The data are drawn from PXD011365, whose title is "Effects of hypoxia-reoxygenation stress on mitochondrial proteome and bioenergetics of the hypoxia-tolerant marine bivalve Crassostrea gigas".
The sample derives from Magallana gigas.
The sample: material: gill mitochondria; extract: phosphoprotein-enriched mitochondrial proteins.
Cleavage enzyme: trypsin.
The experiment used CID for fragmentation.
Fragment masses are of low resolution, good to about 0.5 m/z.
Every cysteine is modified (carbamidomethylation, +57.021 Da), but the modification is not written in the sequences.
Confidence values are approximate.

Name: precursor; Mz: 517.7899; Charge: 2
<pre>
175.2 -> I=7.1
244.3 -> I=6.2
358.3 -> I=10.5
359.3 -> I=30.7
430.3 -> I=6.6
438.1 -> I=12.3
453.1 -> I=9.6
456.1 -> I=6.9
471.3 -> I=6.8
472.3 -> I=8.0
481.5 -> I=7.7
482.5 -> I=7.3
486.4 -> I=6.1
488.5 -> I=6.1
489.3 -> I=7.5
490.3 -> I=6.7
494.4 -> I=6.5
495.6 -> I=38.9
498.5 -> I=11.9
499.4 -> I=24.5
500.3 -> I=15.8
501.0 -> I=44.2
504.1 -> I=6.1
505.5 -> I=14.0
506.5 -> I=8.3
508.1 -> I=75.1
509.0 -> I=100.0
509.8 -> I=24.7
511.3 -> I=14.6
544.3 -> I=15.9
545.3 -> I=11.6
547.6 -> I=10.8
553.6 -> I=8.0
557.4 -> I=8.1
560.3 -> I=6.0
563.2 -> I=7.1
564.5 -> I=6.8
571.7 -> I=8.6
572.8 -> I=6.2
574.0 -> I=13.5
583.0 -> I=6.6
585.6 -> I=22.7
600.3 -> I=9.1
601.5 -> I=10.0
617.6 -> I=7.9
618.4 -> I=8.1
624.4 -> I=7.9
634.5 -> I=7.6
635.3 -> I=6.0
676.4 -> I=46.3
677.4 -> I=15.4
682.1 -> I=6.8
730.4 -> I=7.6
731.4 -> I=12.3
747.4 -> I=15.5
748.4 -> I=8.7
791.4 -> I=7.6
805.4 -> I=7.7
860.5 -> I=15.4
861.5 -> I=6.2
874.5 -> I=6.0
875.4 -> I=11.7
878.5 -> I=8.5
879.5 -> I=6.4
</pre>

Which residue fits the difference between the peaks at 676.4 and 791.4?
The peaks are 115.0 apart, matching aspartate (D) with residue mass 115.0.

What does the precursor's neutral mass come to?
In daltons, 1033.565, from (m/z − 1.00728) × 2.

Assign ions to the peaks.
[(175.2, "y1 +R"), (563.2, "y5"), (676.4, "y6 +L"), (791.4, "y7 +D"), (878.5, "y8 +S"), (244.3, "b2 +RS"), (359.3, "b3 +D"), (472.3, "b4 +L"), (600.3, "b6 +AG"), (747.4, "b7 +F"), (860.5, "b8 +L"), (730.4, "b7-NH3"), (509.0, "parent-H2O++"), (677.4, "y6 iso1"), (748.4, "b7 iso1")]

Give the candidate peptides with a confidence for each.
RSDLAGFLR (98%)

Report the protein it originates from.
Chaperone activity of bc1 complex-like, mitochondrial (CGI_10013295, K1Q3G8), residues 24 to 32 (other genes whose proteins hold it: 2).